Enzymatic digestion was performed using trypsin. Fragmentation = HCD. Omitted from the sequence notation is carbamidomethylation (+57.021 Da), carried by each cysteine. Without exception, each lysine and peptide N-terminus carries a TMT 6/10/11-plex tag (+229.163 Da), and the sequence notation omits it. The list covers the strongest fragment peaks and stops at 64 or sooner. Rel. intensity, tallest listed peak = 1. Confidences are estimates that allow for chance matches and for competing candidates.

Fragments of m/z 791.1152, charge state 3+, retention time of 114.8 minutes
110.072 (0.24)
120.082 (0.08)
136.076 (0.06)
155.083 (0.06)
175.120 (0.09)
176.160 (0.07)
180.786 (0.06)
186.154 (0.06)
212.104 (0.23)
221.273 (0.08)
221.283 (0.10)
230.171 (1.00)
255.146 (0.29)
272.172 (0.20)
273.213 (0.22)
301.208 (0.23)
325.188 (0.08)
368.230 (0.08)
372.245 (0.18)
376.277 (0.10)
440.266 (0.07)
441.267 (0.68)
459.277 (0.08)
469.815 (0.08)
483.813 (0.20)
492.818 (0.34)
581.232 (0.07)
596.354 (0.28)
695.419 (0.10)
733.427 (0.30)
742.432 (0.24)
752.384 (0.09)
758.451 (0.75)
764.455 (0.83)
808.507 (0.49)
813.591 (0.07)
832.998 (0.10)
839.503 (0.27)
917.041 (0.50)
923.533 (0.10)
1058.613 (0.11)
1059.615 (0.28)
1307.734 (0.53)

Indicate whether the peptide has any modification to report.
Yes. Present: phosphorylation on S3.

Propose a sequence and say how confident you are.
AAS(ph)PAKPSSLDLVPNLPR
Confidence: almost certain, 99%
Competing matches: none

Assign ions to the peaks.
175.120 y1 | 272.172 y2 | 596.354 y5 | 695.419 y6 | 808.507 y7 | 923.533 y8 | 1307.734 y12 | 832.998 y13 2+ | 917.041 y15 2+ | 301.208 b1 | 372.245 b2 | 255.146 y2-NH3 | 368.230 y3-NH3 | 441.267 b3-H3PO4 | 483.813 b6-H3PO4 2+ | 733.427 b11-H3PO4 2+ | 839.503 b13-H3PO4 2+ | 273.213 a1 | 758.451 parent-H3PO4 3+ | 212.104 internal PN | 325.188 internal PNL | 230.171 whole tag

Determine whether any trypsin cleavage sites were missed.
No.

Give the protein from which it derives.
Synaptopodin (Synpo, Q8CC35), residues 831 to 848.

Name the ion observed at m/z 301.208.
m/z 301.208, ion b1, the first residue (A), charge 1+.

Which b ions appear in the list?
b1 and b2.